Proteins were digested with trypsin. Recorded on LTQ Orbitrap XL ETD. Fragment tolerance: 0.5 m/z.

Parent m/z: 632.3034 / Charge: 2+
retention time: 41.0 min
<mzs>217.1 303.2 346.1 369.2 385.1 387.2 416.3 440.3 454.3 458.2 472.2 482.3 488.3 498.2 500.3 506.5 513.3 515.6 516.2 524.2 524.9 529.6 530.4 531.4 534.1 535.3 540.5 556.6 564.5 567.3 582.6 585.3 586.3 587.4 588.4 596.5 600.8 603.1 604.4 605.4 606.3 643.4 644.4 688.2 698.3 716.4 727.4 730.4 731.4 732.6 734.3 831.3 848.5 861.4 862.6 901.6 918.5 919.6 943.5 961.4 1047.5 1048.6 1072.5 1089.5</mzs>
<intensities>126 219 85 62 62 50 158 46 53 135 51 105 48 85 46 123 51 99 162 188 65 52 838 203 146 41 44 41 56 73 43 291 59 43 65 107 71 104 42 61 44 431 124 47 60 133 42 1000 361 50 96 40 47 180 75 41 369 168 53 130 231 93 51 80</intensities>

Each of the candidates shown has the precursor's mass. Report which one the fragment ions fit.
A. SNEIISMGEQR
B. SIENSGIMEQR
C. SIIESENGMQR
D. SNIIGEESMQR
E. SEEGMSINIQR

(E)

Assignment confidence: almost certain, 99%
Ions assigned: y2 (303.2) | y3 (416.3) | y4 (530.4) | y5 (643.4) | y6 (730.4) | y7 (861.4) | y8 (918.5) | y9 (1047.5) | y9 2+ (524.2) | b2 (217.1) | b3 (346.1) | b5 (534.1) | b7 (734.3) | b8 (848.5) | b9 (961.4) | b10 (1089.5) | y4-NH3 (513.3) | b4-H2O (385.1) | b5-H2O (516.2) | b7-H2O (716.4) | b8-NH3 (831.3) | b9-H2O (943.5) | b10-NH3 (1072.5) | y4 M+1 (531.4) | y5 M+1 (644.4) | y6 M+1 (731.4) | y7 M+1 (862.6) | y8 M+1 (919.6) | y9 M+1 (1048.6)